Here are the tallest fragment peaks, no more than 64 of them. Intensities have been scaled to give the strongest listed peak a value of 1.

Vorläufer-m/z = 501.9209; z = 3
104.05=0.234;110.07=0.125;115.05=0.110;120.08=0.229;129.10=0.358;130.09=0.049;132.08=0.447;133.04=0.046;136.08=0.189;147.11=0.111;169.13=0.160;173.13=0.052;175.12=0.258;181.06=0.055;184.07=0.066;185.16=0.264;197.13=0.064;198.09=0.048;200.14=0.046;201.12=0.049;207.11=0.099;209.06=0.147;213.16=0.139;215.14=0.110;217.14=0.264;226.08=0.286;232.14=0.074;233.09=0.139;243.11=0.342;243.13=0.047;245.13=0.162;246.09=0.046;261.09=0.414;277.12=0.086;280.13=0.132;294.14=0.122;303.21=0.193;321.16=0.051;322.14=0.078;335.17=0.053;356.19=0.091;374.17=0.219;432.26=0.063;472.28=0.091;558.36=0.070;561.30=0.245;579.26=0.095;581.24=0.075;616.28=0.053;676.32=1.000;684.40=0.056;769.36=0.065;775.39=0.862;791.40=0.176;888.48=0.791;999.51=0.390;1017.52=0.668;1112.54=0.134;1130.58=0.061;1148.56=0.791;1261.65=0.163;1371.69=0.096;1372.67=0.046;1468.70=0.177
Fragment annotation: 104.05 (imm M) | 175.12 (y1) | 185.16 (int. IV-CO) | 213.16 (int. IV) | 215.14 (int. EI-CO) | 217.14 (int. IM-CO) | 226.08 (b2-NH3) | 233.09 (int. ME-CO) | 243.11 (b2) | 243.13 (int. EI) | 245.13 (int. IM) | 261.09 (int. ME) | 303.21 (y2) | 356.19 (b3) | 374.17 (int. IME) | 432.26 (y3) | 561.30 (y4) | 616.28 (b5) | 676.32 (y5) | 775.39 (y6) | 888.48 (y7) | 999.51 (y8-H2O) | 1017.52 (y8) | 1148.56 (y9) | 1261.65 (y10) | 1371.69 (y11-H2O) | 1372.67 (y11-NH3)
Rank 1: NQIMEIVDEEKR - 99%
Mods: none
Matched intensity: 67%
Cleavages seen: 10 of 11
From protein: FACT complex subunit (NEMVEDRAFT_v1g247576, A7SV15)
Protein positions: 209-220
Protein's organism: Nematostella vectensis
Measured neutral mass: 1502.741 Da

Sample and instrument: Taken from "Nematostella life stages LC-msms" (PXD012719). Organism(s): Nematostella vectensis. The digestion used trypsin. Note that the instrument was Q Exactive. Fragment m/z values are singly charged equivalents where a charge could be assigned, and as recorded otherwise.